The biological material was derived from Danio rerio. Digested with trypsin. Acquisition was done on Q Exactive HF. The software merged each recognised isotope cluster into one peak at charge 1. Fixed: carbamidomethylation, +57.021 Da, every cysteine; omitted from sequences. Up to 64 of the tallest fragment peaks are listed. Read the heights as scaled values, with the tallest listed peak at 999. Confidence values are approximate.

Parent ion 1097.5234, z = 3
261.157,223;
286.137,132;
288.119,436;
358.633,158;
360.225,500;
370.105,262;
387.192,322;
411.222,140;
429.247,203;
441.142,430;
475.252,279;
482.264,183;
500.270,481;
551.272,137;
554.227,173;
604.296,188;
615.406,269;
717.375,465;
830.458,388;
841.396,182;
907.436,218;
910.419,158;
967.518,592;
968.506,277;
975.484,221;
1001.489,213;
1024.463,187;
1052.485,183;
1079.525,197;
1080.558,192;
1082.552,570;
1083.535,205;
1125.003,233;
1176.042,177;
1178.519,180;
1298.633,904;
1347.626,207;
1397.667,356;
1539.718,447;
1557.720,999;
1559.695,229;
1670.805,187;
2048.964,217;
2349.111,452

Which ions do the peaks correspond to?
y(2) +NK = 261.157; y(3) +V = 360.225; y(4) +D = 475.252; y(5) +E = 604.296; y(6) +L = 717.375; y(7) +I = 830.458; y(8) +H = 967.518; y(9) +N[Deamidated] = 1082.552; y(11) +SE = 1298.633; y(12) +V = 1397.667; y(13) +C = 1557.720; y(14) +L = 1670.805; y(17) 2+ +DDF = 1024.463; y(20) +TSI = 2349.111; y(27) 2+ = 1539.718; b(5) = 500.270; b(4)-H2O = 411.222; b(5)-H2O = 482.264; int(TDA) = 288.119

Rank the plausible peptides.
VLTDAVDDITSIDDFLCVSEN[Deamidated]HILEDVNK 90%

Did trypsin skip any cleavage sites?
None present.